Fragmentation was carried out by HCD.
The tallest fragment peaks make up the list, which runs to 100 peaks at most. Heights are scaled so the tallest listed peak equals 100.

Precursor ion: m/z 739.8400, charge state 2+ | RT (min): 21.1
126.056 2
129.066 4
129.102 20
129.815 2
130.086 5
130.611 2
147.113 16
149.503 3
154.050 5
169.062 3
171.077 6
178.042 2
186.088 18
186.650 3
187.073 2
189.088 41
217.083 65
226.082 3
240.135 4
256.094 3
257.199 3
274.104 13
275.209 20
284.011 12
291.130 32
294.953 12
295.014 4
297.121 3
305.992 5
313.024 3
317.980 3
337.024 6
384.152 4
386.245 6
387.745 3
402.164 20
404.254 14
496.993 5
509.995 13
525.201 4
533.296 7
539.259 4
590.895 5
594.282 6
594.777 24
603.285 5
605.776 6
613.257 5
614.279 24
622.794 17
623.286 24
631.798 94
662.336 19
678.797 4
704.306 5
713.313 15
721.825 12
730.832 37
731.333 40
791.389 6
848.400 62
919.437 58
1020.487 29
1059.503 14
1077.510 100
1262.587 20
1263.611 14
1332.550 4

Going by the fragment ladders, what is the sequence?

The precursor has m/z 739.8400 and charge 2+, which gives a neutral mass of 1477.665 Da.

y series, read from the C-terminus, beginning at water plus a proton (19.018):
y1 147.113: +128.095 = K
y2 275.209: +128.096 = K
y3 404.254: +129.045 = E
y4 533.296: +129.042 = E
y5 662.336: +129.040 = E
y6 791.389: +129.053 = E
y7 848.400: +57.011 = G
y8 919.437: +71.037 = A
y9 1020.487: +101.050 = T
y10 1077.510: +57.023 = G
y12 1262.587: +185.077 = a mass that would fit A + N, or G + Q
Last y ion to MH+: 216.09 = a mass that would fit D + T, or E + S

From the N-terminus, the b series, with one proton (1.007) as its origin:
b2 217.083: +216.076 = a mass that would fit D + T, or E + S
b3 274.104: +57.021 = G
b4 402.164: +128.060 = Q
b ion 1332.550: +930.386 = a gap of unknown composition
The whole peptide (MH+ - H2O) lies 128.11 above the last b ion, matching K

These steps get as far as [gap 216.076]GQGTAGEEEEKK, leaving the gaps open.

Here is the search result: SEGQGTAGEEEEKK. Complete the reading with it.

The gap of 216.076 is SE, calculated 216.075.
The peptide's calculated mass is 1477.653 Da.

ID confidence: 0.99
Assigned peaks: 1077.510 y10; 631.798 y12²⁺; 217.083 b2; 848.400 y7; 919.437 y8; 189.088 a2; 731.333 p-NH3²⁺; 730.832 p-H2O²⁺; 1020.487 y9; 594.777 y11-NH3²⁺; 623.286 y12-NH3²⁺; 129.102 y1-H2O; 275.209 y2; 402.164 b4; 1262.587 y12; 662.336 y5; 186.088 GQ internal; 622.794 y12-H2O²⁺; 147.113 y1; 1059.503 y10-H2O; 404.254 y3; 274.104 b3; 533.296 y4; 386.245 y3-H2O; 791.389 y6; 594.282 y11-H2O²⁺; 130.086 y1-NH3; 603.285 y11²⁺; 613.257 b7-H2O; 539.259 y10²⁺; 129.066 AG internal; 1332.550 b13; 384.152 b4-H2O; 169.062 EG-H2O internal; 256.094 b3-H2O; 257.199 y2-H2O; 187.073 EG internal